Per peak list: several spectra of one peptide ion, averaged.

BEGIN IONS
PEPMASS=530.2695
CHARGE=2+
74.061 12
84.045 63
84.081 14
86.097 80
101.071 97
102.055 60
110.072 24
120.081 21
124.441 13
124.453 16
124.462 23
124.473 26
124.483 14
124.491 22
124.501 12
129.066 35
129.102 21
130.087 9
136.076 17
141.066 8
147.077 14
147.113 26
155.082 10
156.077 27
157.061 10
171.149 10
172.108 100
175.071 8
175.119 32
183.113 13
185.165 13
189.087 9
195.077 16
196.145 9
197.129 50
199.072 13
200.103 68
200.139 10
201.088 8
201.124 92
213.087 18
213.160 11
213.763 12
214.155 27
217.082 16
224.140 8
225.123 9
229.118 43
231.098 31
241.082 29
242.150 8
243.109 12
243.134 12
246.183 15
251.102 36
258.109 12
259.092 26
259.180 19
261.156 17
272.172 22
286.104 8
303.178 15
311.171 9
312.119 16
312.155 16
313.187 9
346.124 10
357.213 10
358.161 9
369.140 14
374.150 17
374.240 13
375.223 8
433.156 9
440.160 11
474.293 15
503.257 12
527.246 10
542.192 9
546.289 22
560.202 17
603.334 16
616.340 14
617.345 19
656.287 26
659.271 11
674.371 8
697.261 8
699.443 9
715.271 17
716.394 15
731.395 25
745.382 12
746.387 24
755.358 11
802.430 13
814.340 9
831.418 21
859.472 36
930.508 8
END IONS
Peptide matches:
* VEDGLGDLNK	0.99
Modified residues: none; Elemental formula: C44H74N12O18; Calculated monoisotopic mass: 1058.5244 Da; Source protein: Uncharacterized protein YadE (yadE, P31666); Location: 89-98
Peak assignments:
- 201.12: a2
- 86.10: imm. L/I
- 84.05: imm. E-H2O
- 102.06: imm. E
- 229.12: b2
- 147.11: y1
- 546.29: y5
- 831.42: y8
- 129.10: y1-H2O
- 261.16: y2
- 716.39: y7
- 84.08: imm. K-NH3
- 374.24: y3
- 357.21: y3-NH3
- 130.09: y1-NH3

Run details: Sampled organism(s): Escherichia coli. Precursors were fragmented using HCD.